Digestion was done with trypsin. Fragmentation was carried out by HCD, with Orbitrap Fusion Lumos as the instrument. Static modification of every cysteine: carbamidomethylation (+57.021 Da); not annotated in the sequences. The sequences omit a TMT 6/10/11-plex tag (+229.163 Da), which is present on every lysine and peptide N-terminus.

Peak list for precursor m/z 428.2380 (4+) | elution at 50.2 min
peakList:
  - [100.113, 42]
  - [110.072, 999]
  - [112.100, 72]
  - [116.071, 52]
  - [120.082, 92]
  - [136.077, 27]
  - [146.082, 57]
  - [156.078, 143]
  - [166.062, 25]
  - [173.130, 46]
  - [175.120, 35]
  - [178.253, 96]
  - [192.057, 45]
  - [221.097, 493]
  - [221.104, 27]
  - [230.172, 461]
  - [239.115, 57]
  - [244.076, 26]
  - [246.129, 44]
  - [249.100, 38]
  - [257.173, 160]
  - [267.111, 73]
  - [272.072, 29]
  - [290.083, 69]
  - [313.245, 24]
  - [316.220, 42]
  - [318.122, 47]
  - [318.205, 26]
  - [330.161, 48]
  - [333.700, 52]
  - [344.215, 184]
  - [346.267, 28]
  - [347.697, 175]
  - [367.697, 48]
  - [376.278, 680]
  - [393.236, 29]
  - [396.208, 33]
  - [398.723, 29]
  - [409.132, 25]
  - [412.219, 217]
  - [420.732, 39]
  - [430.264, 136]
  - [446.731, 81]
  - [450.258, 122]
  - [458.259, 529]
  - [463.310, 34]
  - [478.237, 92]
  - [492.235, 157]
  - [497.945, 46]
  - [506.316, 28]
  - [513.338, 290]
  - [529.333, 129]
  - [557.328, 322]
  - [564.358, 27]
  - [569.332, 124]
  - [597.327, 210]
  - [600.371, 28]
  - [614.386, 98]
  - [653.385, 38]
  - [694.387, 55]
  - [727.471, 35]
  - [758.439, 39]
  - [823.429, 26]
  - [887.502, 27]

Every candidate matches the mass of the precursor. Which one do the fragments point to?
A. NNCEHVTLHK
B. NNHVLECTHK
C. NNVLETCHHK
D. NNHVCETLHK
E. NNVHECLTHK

E, i.e. NNVHECLTHK. b and y ions matched to peaks: 7 for A, 8 for B, 6 for C, 9 for D and 14 for E.

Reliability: 0.99
Assignments:
- 110.072: H immonium
- 221.104: int TH-H2O
- 230.172: intact tag
- 239.115: int TH
- 249.100: int HE-H2O
- 257.173: y2++
- 267.111: int HE
- 272.072: int EC-H2O
- 290.083: int EC
- 316.220: a1
- 344.215: b1
- 347.697: b4++
- 376.278: y1
- 412.219: b5++
- 430.264: a2
- 458.259: b2
- 492.235: b6++
- 513.338: y2
- 529.333: a3
- 557.328: b3
- 614.386: y3
- 694.387: b4
- 727.471: y4
- 823.429: b5
- 887.502: y5